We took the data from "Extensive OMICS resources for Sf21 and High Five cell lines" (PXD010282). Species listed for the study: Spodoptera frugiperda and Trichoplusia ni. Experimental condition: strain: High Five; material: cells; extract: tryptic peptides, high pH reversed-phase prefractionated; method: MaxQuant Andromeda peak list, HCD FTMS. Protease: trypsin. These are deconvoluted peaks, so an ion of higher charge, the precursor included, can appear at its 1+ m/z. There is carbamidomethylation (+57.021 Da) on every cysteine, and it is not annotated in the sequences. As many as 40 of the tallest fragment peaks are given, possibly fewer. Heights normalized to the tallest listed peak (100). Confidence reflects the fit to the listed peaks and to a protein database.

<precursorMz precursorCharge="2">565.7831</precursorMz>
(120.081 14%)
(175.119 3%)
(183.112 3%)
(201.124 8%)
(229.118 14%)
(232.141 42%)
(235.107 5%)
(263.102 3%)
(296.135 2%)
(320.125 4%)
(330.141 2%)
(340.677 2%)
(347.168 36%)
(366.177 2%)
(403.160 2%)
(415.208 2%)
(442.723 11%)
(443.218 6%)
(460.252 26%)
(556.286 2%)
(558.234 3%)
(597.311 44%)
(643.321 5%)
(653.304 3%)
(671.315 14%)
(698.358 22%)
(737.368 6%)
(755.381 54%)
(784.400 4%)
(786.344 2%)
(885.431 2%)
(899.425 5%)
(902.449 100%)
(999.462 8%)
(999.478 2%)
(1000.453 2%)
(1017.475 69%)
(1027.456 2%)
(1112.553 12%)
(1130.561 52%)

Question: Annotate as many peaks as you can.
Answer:
175.119	y1
232.141	y2
347.168	y3
460.252	y4
597.311	y5
698.358	y6
755.381	y7
902.449	y8
1017.475	y9
229.118	b2
671.315	b6
784.400	b7
899.425	b8
330.141	y3-NH3
340.677	y6-H2O++
737.368	y7-H2O
442.723	y8-H2O++
999.462	y9-H2O
1000.453	y9-NH3
653.304	b6-H2O
201.124	a2
643.321	a6
1130.561	parent
235.107	int(DF-CO)
263.102	int(DF)
296.135	int(GTH)
320.125	int(DFG)
366.177	int(HIN[+0.9840])
120.081	imm. F

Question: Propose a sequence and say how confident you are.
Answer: IDFGTHIN[+0.9840]GR
Match confidence: firm, 99%